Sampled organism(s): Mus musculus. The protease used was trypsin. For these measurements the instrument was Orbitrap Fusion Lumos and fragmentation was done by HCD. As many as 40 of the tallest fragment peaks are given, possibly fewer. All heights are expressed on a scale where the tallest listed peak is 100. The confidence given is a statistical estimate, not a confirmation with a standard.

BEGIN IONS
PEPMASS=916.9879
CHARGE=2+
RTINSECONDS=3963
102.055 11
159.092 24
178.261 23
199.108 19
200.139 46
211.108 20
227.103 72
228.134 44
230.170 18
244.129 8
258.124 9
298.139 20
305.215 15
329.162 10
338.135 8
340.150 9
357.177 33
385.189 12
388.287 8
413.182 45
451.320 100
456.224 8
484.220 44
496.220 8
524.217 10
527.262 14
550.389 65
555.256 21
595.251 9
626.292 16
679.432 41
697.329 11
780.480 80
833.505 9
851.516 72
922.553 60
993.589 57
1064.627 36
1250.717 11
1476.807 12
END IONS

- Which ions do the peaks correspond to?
  451.320 -> y1 +K[TMTpro]; 550.389 -> y2 +V; 679.432 -> y3 +E; 780.480 -> y4 +T; 851.516 -> y5 +A; 922.553 -> y6 +A; 993.589 -> y7 +A; 1064.627 -> y8 +A; 1250.717 -> y9 +W; 1476.807 -> y11 +PE; 228.134 -> b2 +NL; 357.177 -> b3 +E; 833.505 -> y5-H2O; 211.108 -> b2-NH3; 340.150 -> b3-NH3; 200.139 -> a2; 199.108 -> EP-CO internal; 227.103 -> EP internal; 244.129 -> AAT internal; 258.124 -> WA internal; 329.162 -> WAA internal; 413.182 -> PEW internal; 484.220 -> PEWA internal; 555.256 -> PEWAA internal; 626.292 -> PEWAAA internal; 102.055 -> imm. E; 159.092 -> imm. W; 305.215 -> tag ion

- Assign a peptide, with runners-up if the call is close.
  NLEPEWAAAATEVK[TMTpro] (prob. 0.99)